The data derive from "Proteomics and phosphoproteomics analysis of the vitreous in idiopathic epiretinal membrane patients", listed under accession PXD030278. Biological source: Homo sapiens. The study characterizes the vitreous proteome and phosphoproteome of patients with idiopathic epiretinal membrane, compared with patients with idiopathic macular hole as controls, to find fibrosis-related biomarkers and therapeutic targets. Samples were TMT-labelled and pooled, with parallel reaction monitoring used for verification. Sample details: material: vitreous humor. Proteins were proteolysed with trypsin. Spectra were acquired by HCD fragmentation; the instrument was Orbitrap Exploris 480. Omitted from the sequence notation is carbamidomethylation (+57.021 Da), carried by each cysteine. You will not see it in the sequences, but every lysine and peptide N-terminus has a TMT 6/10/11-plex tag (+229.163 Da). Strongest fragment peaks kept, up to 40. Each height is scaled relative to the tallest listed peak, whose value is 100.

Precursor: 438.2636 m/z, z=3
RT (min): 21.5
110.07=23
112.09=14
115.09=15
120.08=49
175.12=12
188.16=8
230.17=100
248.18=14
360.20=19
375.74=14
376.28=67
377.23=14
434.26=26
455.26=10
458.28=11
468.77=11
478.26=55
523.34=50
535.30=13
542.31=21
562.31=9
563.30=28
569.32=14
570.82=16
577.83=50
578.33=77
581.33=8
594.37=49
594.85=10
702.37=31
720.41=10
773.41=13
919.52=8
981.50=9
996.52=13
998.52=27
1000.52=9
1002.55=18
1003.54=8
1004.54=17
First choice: FGERAFK [very high]
PTMs: only the fixed ones
Molecular formula: C56[13C]8H99N13[15N]2O14
Backbone bonds with an ion: 6 of 6
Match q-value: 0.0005
Protein match: Albumin (ALB, P02768)
Observed mass: 1311.769 Da
Peaks accounted for: 376.28 (y1), 523.34 (y2), 594.37 (y3), 375.74 (y4^2), 468.77 (y6^2), 434.26 (b2), 563.30 (b3), 360.20 (b4^2), 702.37 (b4-17), 773.41 (b5-17), 535.30 (a3), 112.09 (R-17 immonium), 120.08 (F immonium), 230.17 (cleaved tag)